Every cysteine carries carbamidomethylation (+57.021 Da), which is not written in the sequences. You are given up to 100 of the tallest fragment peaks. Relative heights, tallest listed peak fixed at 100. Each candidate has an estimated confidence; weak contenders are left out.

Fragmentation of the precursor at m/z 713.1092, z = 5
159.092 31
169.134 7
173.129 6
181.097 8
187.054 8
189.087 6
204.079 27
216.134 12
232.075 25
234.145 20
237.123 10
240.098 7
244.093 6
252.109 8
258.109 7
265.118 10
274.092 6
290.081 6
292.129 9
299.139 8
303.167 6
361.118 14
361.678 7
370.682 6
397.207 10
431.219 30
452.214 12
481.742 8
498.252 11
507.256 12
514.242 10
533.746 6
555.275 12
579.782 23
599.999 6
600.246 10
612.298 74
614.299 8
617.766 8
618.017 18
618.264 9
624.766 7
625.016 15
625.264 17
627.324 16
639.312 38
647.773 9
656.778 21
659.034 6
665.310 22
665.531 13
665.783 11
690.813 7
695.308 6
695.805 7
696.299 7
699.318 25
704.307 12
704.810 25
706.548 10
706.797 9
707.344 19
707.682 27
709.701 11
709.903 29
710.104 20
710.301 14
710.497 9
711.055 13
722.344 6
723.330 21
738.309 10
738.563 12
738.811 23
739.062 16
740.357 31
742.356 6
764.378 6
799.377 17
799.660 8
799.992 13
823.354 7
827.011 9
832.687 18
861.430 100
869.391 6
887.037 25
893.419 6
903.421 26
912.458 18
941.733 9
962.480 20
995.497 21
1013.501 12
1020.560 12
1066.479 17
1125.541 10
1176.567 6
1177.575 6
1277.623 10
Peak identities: 234.15: y(2) +SK; 397.21: y(3) +Y; 498.25: y(4) +T; 555.28: y(5) +G; 612.30: y(6) +G; 740.36: y(7) +Q; 370.68: y(7)++; 903.42: y(8) +Y; 452.21: y(8)++; 1066.48: y(9) +Y; 533.75: y(9)++; 232.08: b(2) +CA; 361.12: b(3) +E; 799.66: b(21)+++; 832.69: b(22)+++ +V; 887.04: b(23)+++ +Y; 216.13: y(2)-H2O; 722.34: y(7)-H2O; 723.33: y(7)-NH3; 361.68: y(7)-H2O++; 204.08: a(2); 709.70: precursor-NH3^5; 159.09: imm W; 709.90: precursor-NH3^5 isotope; 710.10: precursor-NH3^5 2nd isotope; 710.30: precursor-NH3^5 3rd isotope; 799.99: b(21)+++ isotope
Candidate: CAEQDGSGWWMNKCHAGHLNGVYYQGGTYSK
Match confidence: high
Monoisotopic mass: 3560.5085 Da
Share of listed intensity explained: 35%
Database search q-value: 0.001
Termini: one end was not made by the enzyme
Residues the ladder does not order: C1-A2, Q4-G21, S30-K31

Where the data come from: Sample conditions: material: plasma. Protein digestion was performed with trypsin. The peptide ions were fragmented by HCD.